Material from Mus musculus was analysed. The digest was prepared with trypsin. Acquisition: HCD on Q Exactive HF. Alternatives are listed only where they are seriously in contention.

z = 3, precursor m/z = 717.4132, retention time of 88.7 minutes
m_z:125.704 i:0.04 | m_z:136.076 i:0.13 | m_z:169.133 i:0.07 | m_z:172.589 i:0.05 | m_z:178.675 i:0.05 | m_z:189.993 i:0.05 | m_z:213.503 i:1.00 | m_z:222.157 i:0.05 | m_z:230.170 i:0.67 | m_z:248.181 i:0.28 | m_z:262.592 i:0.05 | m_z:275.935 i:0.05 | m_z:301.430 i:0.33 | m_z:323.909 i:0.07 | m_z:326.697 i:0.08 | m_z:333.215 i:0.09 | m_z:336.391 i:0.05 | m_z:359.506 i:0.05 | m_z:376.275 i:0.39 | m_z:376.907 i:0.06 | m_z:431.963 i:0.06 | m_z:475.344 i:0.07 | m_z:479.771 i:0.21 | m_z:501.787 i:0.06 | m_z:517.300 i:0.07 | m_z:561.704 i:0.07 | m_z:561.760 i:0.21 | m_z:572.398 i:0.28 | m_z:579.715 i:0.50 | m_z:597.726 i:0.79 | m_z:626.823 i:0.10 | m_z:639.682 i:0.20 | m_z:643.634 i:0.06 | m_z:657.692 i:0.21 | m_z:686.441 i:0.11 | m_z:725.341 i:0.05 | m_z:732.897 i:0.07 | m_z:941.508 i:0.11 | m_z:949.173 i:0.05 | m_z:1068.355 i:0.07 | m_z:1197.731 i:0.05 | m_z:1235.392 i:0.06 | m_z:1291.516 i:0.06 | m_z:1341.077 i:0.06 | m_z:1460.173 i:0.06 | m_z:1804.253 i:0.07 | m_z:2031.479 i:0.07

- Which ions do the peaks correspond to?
  230.17,tag ion
376.28,y1
572.40,y3
479.77,b7++
136.08,Y immonium
941.51,b7-NH3
686.44,y4
626.82,b9++
333.22,a1
517.30,b3
475.34,y2
732.90,b11++

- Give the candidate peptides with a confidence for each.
  (tmt)-MGVGRLDMYVLNPVK(tmt)
Probability: 99%
Other candidates: none

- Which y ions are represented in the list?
  y1, y2, y3 and y4.

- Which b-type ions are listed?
  b3, b7, b9 and b11.